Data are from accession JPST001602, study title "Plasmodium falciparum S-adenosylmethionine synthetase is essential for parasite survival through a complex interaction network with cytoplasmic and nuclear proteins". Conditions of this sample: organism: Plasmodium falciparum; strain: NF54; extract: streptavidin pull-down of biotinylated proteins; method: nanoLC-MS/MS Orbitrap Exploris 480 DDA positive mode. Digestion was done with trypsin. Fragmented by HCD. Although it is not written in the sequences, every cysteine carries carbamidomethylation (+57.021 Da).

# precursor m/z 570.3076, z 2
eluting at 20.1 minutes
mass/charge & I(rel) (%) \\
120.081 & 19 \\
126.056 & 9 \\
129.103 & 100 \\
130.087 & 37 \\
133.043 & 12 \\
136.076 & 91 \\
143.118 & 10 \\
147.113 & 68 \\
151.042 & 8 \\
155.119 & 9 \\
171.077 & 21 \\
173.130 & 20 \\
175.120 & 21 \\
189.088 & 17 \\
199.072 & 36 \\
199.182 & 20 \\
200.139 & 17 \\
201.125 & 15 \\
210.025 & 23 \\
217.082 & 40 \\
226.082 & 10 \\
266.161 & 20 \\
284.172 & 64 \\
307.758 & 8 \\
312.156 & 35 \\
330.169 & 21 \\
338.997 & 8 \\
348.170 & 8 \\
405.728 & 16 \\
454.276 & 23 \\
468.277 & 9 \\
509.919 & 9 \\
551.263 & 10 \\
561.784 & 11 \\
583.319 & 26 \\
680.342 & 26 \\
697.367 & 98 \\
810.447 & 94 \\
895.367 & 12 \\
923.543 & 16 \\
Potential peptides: {"ESIINEGIHK": 0.99}
Mods: none
Formula: C49H82N14O17
Monoisotopic mass: 1138.5982 Da
Precursor mass error: +2.1 ppm
Matched intensity: 69%
Cleavages seen: 7 of 9
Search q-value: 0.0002
Peak identities: y1-H2O (129.103) | y1-NH3 (130.087) | y1 (147.113) | SI-CO internal (173.130) | a2 (189.088) | b2-H2O (199.072) | SI internal (201.125) | b2 (217.082) | y2-H2O (266.161) | y2 (284.172) | b3-H2O (312.156) | b3 (330.169) | y7 2+ (405.728) | y4 (454.276) | y5 (583.319) | y6-NH3 (680.342) | y6 (697.367) | y7 (810.447) | y8 (923.543)